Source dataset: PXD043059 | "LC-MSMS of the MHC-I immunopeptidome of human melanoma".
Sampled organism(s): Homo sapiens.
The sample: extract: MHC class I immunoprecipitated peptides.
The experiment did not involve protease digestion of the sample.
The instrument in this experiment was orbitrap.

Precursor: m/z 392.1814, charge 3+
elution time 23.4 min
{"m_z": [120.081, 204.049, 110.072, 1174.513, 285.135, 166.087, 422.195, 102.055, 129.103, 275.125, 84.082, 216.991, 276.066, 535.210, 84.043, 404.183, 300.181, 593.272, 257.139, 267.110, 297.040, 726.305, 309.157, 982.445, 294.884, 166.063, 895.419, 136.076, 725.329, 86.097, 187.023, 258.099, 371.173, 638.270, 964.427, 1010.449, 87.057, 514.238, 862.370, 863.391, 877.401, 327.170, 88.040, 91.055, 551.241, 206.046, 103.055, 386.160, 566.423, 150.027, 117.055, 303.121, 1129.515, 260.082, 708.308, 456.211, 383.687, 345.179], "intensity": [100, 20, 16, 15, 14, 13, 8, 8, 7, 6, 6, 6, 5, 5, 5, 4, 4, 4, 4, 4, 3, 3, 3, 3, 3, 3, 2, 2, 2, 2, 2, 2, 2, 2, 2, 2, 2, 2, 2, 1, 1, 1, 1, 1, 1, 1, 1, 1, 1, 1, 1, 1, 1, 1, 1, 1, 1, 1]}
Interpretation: FHHESKENF
Certainty: 99%
Precursor error: +1.7 ppm; Backbone bonds with an ion: 7 of 8; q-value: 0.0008; Precursor neutral mass: 1173.522 Da; Stretches of unproven order: E7-N8
Marked peaks:
| m/z | ion |
|---|---|
| 166.09 | y1 |
| 514.24 | y8 2+ |
| 285.14 | b2 |
| 422.20 | b3 |
| 551.24 | b4 |
| 638.27 | b5 |
| 383.69 | b6 2+ |
| 404.18 | b3-H2O |
| 877.40 | b7-H2O |
| 257.14 | a2 |
| 267.11 | internal-HE |
| 275.13 | internal-HH |
| 327.17 | internal-ESK-H2O |
| 345.18 | internal-ESK |
| 84.08 | Imm-K-NH3 |
| 87.06 | Imm-N |
| 102.06 | Imm-E |
| 110.07 | Imm-H |
| 120.08 | Imm-F |